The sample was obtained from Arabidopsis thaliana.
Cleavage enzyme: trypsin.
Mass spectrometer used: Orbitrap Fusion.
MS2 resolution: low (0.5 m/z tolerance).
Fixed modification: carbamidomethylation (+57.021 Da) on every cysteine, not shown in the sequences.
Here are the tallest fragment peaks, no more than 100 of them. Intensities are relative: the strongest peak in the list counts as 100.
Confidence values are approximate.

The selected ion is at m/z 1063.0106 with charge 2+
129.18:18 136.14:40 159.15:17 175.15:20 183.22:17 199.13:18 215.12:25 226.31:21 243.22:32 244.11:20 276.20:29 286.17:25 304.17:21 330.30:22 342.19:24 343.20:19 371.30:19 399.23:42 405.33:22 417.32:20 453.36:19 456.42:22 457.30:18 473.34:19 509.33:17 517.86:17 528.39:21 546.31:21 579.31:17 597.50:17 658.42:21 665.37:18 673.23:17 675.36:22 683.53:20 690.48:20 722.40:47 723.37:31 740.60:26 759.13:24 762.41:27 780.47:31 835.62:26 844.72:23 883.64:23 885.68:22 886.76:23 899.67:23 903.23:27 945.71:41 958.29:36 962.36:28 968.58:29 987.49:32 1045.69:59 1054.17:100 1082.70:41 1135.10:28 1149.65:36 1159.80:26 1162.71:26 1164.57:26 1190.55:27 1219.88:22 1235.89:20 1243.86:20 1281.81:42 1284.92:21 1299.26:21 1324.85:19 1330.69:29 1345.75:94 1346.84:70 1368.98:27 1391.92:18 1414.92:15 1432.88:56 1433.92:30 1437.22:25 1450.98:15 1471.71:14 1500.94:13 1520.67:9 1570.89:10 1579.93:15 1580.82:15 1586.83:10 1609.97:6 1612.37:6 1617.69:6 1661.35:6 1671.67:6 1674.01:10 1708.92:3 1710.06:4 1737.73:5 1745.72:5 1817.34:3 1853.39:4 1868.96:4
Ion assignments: 175.15 is y1 +R; 405.33 is y3 +ET; 665.37 is y5 +M(ox)I; 722.40 is y6 +G; 835.62 is y7 +I; 1149.65 is y10 +ENA; 1345.75 is y12 +PV; 1432.88 is y13 +S; 1579.93 is y14 +F; 1708.92 is y15 +E; 304.17 is b3 +SES; 417.32 is b4 +L; 546.31 is b5 +E; 780.47 is b7 +FS; 199.13 is b2-H2O; 286.17 is b3-H2O; 399.23 is b4-H2O; 528.39 is b5-H2O; 675.36 is b6-H2O; 762.41 is b7-H2O; 276.20 is y2 or a3; 1054.17 is parent-H2O 2+; 1346.84 is y12 M+1; 1433.92 is y13 M+1; 1580.82 is y14 M+1; 1710.06 is y15 M+1
Ranked matches:
* SESLEFSPVENAIGM(ox)IETR [0.99]
Modifications: oxidation on M15
Elemental formula: C90H145N23O34S
Theoretical neutral mass: 2124.0045 Da
Error: +1.0 ppm
Explained intensity: 35%
Bond coverage: 11 of 18